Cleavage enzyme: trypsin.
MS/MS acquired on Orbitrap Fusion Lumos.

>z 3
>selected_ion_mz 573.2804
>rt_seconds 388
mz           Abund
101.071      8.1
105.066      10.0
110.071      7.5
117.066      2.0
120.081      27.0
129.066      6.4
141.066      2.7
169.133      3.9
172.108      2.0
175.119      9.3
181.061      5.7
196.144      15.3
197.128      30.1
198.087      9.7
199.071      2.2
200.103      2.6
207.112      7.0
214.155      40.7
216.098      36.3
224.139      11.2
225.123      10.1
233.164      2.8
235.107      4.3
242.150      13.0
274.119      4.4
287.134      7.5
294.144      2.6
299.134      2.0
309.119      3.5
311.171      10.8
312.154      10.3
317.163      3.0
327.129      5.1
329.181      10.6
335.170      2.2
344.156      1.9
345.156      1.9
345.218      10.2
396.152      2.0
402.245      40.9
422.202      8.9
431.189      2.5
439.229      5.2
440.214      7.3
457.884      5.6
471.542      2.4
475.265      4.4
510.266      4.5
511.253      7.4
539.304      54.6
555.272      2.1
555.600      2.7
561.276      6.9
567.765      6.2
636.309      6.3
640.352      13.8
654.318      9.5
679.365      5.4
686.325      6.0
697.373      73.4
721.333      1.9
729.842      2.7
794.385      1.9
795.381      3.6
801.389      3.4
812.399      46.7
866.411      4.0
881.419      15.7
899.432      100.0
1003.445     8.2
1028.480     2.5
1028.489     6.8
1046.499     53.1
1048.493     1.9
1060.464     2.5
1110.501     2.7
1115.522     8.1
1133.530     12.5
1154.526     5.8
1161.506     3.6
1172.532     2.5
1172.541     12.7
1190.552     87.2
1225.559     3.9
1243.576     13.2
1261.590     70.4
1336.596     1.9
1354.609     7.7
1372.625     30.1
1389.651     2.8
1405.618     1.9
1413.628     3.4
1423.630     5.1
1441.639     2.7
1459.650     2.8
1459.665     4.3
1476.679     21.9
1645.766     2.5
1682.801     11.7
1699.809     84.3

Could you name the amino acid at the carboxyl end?
The residue is arginine (R).

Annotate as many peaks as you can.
{"101.071": "a1", "110.071": "imm(H)", "120.081": "imm(F)", "129.066": "internal AG", "172.108": "internal QA-CO", "175.119": "y1", "198.087": "internal SQ-H2O", "200.103": "internal QA", "207.112": "internal SF-CO", "214.155": "a2", "216.098": "internal SQ", "224.139": "b2-H2O", "225.123": "b2-NH3", "235.107": "internal SF", "242.150": "b2", "287.134": "internal SQA", "311.171": "b3-H2O", "312.154": "b3-NH3", "329.181": "b3", "344.156": "internal SQAG", "402.245": "y4", "439.229": "b4-H2O", "440.214": "b4-NH3", "510.266": "b5-H2O", "511.253": "b5-NH3", "539.304": "y5", "640.352": "y6", "654.318": "b7-H2O", "679.365": "y7-H2O", "686.325": "y14-H2O^2", "697.373": "y7", "729.842": "y15-H2O^2", "794.385": "y8-H2O", "795.381": "y16^2", "801.389": "b8-H2O", "812.399": "y8", "881.419": "y9-H2O", "899.432": "y9", "1003.445": "b10-H2O", "1028.489": "y10-H2O", "1046.499": "y10", "1060.464": "b11-H2O", "1115.522": "y11-H2O", "1133.530": "y11", "1161.506": "b12-H2O", "1172.541": "y12-H2O", "1190.552": "y12", "1243.576": "y13-H2O", "1261.590": "y13", "1372.625": "y14-NH3", "1389.651": "y14", "1459.650": "y15-NH3", "1476.679": "y15"}

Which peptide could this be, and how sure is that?
QLSQAGSFSDGTHGGLR - secure

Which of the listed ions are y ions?
y1, y4, y5, y6, y7, y8, y9, y10, y11, y12, y13, y14, y15 and y16.